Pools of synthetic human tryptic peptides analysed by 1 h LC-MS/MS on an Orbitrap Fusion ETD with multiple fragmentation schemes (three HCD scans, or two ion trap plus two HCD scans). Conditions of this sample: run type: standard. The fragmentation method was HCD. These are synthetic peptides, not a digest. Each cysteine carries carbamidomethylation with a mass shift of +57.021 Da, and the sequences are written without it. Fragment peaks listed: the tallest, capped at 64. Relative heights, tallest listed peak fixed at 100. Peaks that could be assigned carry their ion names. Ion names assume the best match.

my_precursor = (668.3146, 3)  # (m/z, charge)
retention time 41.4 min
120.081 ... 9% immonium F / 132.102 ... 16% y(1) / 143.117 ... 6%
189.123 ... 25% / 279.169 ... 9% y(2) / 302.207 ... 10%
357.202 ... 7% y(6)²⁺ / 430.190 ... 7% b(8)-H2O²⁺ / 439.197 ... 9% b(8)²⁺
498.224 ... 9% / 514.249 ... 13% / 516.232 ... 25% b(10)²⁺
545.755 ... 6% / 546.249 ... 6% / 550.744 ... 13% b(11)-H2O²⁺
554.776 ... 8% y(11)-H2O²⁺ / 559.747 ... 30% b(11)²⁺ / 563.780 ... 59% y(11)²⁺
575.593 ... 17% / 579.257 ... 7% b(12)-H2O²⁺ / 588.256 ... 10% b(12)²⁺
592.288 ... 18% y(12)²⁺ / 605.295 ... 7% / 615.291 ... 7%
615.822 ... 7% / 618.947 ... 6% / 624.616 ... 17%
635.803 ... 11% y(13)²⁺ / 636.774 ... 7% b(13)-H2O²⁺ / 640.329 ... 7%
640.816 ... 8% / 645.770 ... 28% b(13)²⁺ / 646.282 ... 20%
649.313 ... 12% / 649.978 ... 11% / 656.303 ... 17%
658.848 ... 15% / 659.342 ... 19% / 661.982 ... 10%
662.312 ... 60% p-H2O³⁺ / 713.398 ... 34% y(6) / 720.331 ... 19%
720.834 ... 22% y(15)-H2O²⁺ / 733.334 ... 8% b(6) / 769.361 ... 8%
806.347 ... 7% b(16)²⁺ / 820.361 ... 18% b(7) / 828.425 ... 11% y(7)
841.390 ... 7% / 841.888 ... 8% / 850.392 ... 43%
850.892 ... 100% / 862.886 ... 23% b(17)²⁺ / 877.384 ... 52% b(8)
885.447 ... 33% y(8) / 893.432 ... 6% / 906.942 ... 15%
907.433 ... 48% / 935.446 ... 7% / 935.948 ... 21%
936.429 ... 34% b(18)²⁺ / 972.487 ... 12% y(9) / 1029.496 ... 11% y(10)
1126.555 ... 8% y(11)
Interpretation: CDRLTSSGPGSGDPSHLFL (prob. 99%)
Modified residues: only the fixed ones
Theoretical neutral mass: 2001.9214 Da
Precursor mass error: +0.3 ppm
Bond coverage: 11 of 18